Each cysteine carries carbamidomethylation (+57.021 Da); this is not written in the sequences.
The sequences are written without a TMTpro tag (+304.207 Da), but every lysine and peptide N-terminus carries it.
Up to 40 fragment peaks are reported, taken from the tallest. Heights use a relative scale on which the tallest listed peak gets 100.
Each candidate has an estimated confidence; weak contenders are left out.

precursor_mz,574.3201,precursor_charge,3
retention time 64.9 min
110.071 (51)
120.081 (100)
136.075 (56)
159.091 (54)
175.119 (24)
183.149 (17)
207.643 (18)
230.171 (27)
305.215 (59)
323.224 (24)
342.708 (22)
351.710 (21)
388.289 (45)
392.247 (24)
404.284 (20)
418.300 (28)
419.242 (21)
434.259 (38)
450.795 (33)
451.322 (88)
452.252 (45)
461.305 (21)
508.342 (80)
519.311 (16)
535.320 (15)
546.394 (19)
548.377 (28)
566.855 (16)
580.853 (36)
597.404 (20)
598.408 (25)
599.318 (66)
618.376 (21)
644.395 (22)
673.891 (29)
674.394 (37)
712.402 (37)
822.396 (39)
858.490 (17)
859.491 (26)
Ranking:
- M(+15.99)FILSDGEGK - 98%
PTMs: oxidation on M1
Chemical formula: C64[13C]14H127N13[15N]4O23S
Precursor error: +1.3 ppm
Intensity explained: 36%
Neutral mass: 1719.938 Da
Fragment annotation: 120.081 is imm(F), 305.215 is tag ion, 451.322 is y1, 452.252 is b1, 508.342 is y2, 535.320 is b2-64, 599.318 is b2, 712.402 is b3

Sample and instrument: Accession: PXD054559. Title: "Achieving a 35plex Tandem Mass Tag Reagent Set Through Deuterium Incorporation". Source species: Homo sapiens. Sample conditions: material: cells. The protease used was trypsin. Ion dissociation was performed by HCD.